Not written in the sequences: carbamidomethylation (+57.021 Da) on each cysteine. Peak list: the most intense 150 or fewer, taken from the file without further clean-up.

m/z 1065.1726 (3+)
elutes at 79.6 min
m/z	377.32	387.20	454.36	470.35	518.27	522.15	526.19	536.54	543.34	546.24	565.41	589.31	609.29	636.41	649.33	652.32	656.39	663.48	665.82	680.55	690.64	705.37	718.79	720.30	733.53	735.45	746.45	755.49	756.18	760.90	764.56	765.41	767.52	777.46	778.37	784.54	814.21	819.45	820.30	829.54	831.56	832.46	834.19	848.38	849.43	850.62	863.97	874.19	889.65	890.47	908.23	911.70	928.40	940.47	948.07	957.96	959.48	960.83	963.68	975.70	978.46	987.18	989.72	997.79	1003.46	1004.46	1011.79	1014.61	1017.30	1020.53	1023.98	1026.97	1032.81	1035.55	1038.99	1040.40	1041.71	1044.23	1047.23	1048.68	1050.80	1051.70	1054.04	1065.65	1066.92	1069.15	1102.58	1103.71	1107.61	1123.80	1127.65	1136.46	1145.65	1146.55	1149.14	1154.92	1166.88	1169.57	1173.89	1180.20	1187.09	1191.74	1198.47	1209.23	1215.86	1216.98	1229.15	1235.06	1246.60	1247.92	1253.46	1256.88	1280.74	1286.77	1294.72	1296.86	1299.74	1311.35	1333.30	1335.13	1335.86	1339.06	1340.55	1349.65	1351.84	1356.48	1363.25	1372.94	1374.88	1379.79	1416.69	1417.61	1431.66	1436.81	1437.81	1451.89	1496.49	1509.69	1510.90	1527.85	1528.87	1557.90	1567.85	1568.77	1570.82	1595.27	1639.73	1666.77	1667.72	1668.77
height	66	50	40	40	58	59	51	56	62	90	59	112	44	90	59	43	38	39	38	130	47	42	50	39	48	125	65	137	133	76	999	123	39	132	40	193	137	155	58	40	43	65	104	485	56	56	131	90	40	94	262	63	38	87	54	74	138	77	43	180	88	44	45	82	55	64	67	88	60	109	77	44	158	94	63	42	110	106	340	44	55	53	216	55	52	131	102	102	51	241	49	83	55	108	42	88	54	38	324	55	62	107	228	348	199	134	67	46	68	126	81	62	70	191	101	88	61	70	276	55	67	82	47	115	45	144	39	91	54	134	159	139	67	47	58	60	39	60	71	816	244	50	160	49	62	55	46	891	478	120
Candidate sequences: {"LEQVCFAPLSAYGMVPGSYCDPLLYNTK": "90%"}
Calculated mass: 3192.4970 Da
Intensity explained: 41%
Bond coverage: 12 of 27
Protein: Uncharacterized protein (TB927.1.4230, Q4GYF5)
Position in protein: 76-103
Precursor neutral mass: 3192.496 Da
Stretches of unproven order: L1-V4, C5-F6, A7-S10, P16-S18, D21-Y25, N26-K28
What each peak is:
470.35: b4
733.53: y6-H2O
764.56: y13(2+)
777.46: b6
778.37: b6 13C
784.54: b14(2+)
814.21: y14(2+)
834.19: b15(2+)
848.38: b7 or y7
908.23: y16(2+)
963.68: y8
989.72: y17(2+)
1041.71: b9-NH3
1123.80: y9
1127.65: b10-H2O
1145.65: b10
1173.89: y21(2+) or b21(2+)
1209.23: y22(2+)
1286.77: y10
1379.79: b12
1416.69: b25(2+)
1436.81: b13
1527.85: y13
1528.87: y13 13C
1567.85: b14
1568.77: b14 13C
1666.77: b15
1667.72: b15 13C

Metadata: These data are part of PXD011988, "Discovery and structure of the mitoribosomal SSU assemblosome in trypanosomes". Derived from Trypanosoma brucei brucei TREU927. Conditions of this sample: strain: TREU927; material: affinity-purified mitoribosomal small subunit assembly intermediate. Protease: trypsin. The spectra were recorded on LTQ Orbitrap Elite. Expect fragment mass errors of up to 0.5 m/z.